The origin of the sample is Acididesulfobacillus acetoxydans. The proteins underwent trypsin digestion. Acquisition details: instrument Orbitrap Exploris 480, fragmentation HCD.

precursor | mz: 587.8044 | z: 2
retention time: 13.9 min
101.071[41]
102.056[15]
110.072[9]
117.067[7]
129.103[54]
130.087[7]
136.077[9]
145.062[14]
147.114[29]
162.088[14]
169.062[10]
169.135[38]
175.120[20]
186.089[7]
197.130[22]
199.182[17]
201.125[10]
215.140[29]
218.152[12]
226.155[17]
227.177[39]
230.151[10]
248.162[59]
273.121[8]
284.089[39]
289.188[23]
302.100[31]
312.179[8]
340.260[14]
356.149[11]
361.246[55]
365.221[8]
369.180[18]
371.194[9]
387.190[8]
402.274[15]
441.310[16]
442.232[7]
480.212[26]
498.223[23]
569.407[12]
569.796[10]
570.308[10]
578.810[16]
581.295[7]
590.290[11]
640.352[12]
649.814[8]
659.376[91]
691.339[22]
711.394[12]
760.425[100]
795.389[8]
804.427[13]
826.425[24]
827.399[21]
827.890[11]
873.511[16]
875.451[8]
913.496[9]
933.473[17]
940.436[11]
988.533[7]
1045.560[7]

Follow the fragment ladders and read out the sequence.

Neutral mass 1173.594 Da (precursor m/z 587.8044, 2+).

y ions read from the C-terminal end; the starting point is water plus a proton (19.018):
y1 147.114: +128.096 = K
y2 218.152: +71.038 = A
y3 289.188: +71.036 = A
y4 402.274: +113.086 = L/I
y? 659.376: +257.102 = a gap that may be A + W, or E + Q (this step gives no order)
y? 760.425: +101.049 = T
y? 873.511: +113.086 = L/I
y? 988.533: +115.022 = D
y? 1045.560: +57.027 = G
Beyond the last y ion, up to the whole peptide (MH+): 129.04 = E

Putting the steps together: EGDLT<257.102>LAAK. This is not a full sequence. Leu and Ile weigh the same, so both are written L.

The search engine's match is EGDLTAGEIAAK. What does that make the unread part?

AGE weighs 257.101, for the gap of 257.102.
Whole peptide: calculated 1173.588 Da, measured 1173.594.

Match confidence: almost certain, 99%
Peak annotations: 760.425 [y8] | 659.376 [y7] | 129.103 [y1-18] | 284.089 [b3-18] | 302.100 [b3] | 147.114 [y1] | 289.188 [y3] | 498.223 [b5-18] | 873.511 [y9] | 402.274 [y4] | 102.056 [a1] | 218.152 [y2] | 169.062 [b2-18] | 201.125 [y2-17] | 371.194 [int. AGEI] | 387.190 [int. GDLT] | 988.533 [y10] | 1045.560 [y11] | 130.087 [y1-17]
Likely also present: SGQPVPKPEEPM(+15.99)DLDATQVHR, 4+, precursor 587.54. Ions: 145.062 [b2] | 175.120 [y1] | 273.121 [b3] | 312.179 [y2] | 640.352 [y5] | 711.394 [y6] | 826.425 [y7]